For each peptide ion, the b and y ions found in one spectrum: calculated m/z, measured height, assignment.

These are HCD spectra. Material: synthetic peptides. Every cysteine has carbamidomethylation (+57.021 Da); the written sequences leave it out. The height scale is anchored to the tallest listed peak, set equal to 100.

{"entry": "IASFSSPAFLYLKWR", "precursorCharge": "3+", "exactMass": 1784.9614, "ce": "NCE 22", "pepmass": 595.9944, "mz_values": [175.119, 185.128, 272.160, 361.198, 383.224, 419.229, 439.766, 489.293, 506.261, 513.300, 548.819, 593.293, 597.345, 602.377, 640.861, 684.377, 757.911, 761.383, 765.441, 801.427, 806.432, 836.946, 878.525, 908.451, 1025.593, 1193.683, 1280.715, 1367.747], "intensity_values": [0.4, 26.2, 4.7, 0.9, 0.2, 0.7, 0.2, 0.5, 0.4, 0.3, 0.1, 0.2, 7.2, 0.7, 7.7, 24.8, 15.2, 0.2, 1.1, 100.0, 0.3, 27.6, 0.7, 0.2, 0.4, 1.4, 0.2, 0.4], "annotation": ["y1", "b2", "b3", "y2", "y5++", "b4", "y6++", "y3", "b5", "y7++", "y8++", "b6", "y9++", "y4", "y10++", "y11++", "y12++", "b8", "y5", "y13++", "b14++", "y14++", "y6", "b9", "y7", "y9", "y10", "y11"]}

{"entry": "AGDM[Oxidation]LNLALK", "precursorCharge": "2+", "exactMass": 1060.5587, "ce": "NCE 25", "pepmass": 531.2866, "mz_values": [129.066, 147.113, 244.093, 260.197, 331.234, 391.128, 409.744, 444.318, 467.257, 495.768, 504.212, 558.361, 618.255, 671.445, 731.339, 802.376, 818.480, 915.460, 933.507, 990.529], "intensity_values": [25.3, 82.8, 50.4, 61.0, 64.3, 37.1, 41.7, 33.3, 100.0, 81.6, 18.9, 97.9, 9.1, 95.9, 16.9, 17.3, 34.4, 14.2, 22.4, 17.1], "annotation": ["b2", "y1", "b3", "y2", "y3", "b4", "y7++", "y4", "y8++", "y9++", "b5", "y5", "b6", "y6", "b7", "b8", "y7", "b9", "y8", "y9"]}

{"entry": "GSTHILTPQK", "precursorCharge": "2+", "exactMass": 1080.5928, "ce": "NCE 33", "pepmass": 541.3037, "mz_values": [145.061, 147.113, 275.171, 355.695, 372.224, 383.167, 404.222, 418.753, 468.251, 469.277, 473.272, 496.251, 512.793, 586.356, 609.336, 699.440, 710.383, 807.436, 836.499, 935.495, 937.547], "intensity_values": [2.1, 32.0, 9.5, 3.3, 100.0, 53.7, 4.8, 41.0, 30.9, 14.8, 33.2, 53.9, 4.3, 33.8, 34.1, 41.7, 52.9, 3.5, 14.2, 6.6, 2.9], "annotation": ["b2", "y1", "y2", "b7++", "y3", "b4", "b8++", "y7++", "b9++", "y8++", "y4", "b5", "y9++", "y5", "b6", "y6", "b7", "b8", "y7", "b9", "y8"]}

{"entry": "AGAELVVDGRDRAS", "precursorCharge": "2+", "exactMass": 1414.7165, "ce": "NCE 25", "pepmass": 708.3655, "mz_values": [200.103, 329.146, 333.188, 438.220, 442.230, 448.215, 487.754, 541.298, 544.296, 608.818, 620.326, 655.844, 661.338, 672.847, 755.393, 776.365, 875.433, 1083.543], "intensity_values": [3.1, 14.0, 63.3, 2.8, 24.1, 5.3, 3.4, 29.1, 38.8, 4.8, 43.8, 37.6, 100.0, 3.7, 52.3, 4.8, 3.0, 30.7], "annotation": ["b3", "b4", "y3", "y8++", "b5", "y4", "y9++", "b6", "y10++", "y11++", "b12++", "b13++", "y6", "y13++", "b8", "y7", "y8", "b11"]}

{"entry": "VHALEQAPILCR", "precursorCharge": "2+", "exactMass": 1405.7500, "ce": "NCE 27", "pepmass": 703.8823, "mz_values": [175.119, 237.135, 308.172, 421.256, 550.298, 550.300, 654.348, 658.370, 678.357, 729.408, 749.394, 857.466, 959.531, 986.509, 1099.593, 1170.630], "intensity_values": [6.4, 72.5, 47.7, 17.1, 8.5, 8.5, 43.8, 39.1, 7.7, 24.3, 10.1, 37.0, 6.8, 35.5, 41.9, 100.0], "annotation": ["y1", "b2", "b3", "b4", "b5", "y9++", "y11++", "y5", "b6", "y6", "b7", "y7", "b9", "y8", "y9", "y10"]}